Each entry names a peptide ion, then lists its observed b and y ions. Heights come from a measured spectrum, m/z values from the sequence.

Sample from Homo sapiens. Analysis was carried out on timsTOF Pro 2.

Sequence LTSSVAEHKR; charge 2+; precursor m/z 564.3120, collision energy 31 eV
303.21 -- 487 = y2; 440.27 -- 555 = y3; 569.32 -- 837 = y4; 640.35 -- 640 = y5; 739.42 -- 615 = y6;
826.45 -- 478 = y7; 913.48 -- 999 = y8; 1014.53 -- 401 = y9

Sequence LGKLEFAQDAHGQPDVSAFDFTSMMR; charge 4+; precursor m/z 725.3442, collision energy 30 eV
306.16 -- 241 = y2; 386.68 -- 423 = y6++; 412.29 -- 379 = b4; 437.20 -- 178 = y3; 444.19 -- 397 = y7++;
444.25 -- 227 = b8++; 501.77 -- 472 = b9++; 517.73 -- 490 = y8++; 524.23 -- 999 = y4; 541.33 -- 197 = b5;
605.81 -- 219 = b11++; 625.28 -- 468 = y5; 646.29 -- 260 = y11++; 688.40 -- 175 = b6; 698.35 -- 409 = b13++;
746.88 -- 271 = b14++; 759.44 -- 275 = b7; 772.35 -- 609 = y6; 804.39 -- 368 = b15++; 853.93 -- 546 = b16++;
887.38 -- 557 = y7; 887.50 -- 320 = b8; 897.44 -- 442 = b17++; 932.96 -- 245 = b18++; 1002.53 -- 182 = b9;
1006.50 -- 505 = b19++; 1034.44 -- 93 = y8; 1064.01 -- 312 = b20++; 1073.56 -- 189 = b10; 1105.48 -- 193 = y9;
1137.54 -- 108 = b21++; 1192.51 -- 78 = y10; 1395.70 -- 371 = b13

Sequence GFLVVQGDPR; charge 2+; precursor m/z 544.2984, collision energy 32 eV
272.17 -- 802 = y2; 318.18 -- 364 = b3; 387.20 -- 66 = y3; 417.25 -- 134 = b4; 444.22 -- 138 = y4;
516.32 -- 106 = b5; 572.28 -- 441 = y5; 671.35 -- 999 = y6; 701.40 -- 47 = b7; 770.42 -- 428 = y7;
816.43 -- 15 = b8; 883.50 -- 229 = y8